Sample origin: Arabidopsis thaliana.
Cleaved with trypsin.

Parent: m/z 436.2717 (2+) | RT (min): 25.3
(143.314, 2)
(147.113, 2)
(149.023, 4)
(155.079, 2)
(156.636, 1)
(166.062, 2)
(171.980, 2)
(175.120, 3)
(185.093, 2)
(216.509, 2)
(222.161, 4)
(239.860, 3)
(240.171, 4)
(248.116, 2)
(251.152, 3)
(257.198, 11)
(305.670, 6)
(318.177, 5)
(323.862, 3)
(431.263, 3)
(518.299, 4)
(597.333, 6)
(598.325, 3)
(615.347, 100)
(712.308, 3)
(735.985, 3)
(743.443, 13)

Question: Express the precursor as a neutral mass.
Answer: By the relation M = (m/z − 1.00728) × 2, M is 870.529 Da.

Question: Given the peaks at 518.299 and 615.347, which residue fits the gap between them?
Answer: The match is proline (P): gap 97.048, residue mass 97.053.

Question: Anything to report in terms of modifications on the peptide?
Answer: Nope.

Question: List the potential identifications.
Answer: KKPSIGNK
Assignment confidence: 0.99

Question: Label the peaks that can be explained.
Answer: 615.347 is y6; 743.443 is y7; 257.198 is b2; 597.333 is y6-18; 318.177 is y3; 518.299 is y5; 240.171 is b2-17; 431.263 is y4; 598.325 is y6-17; 147.113 is y1; 185.093 is PS internal

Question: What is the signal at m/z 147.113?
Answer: The ion observed at m/z 147.113 is y1. It represents the last residue (K), charge 1+.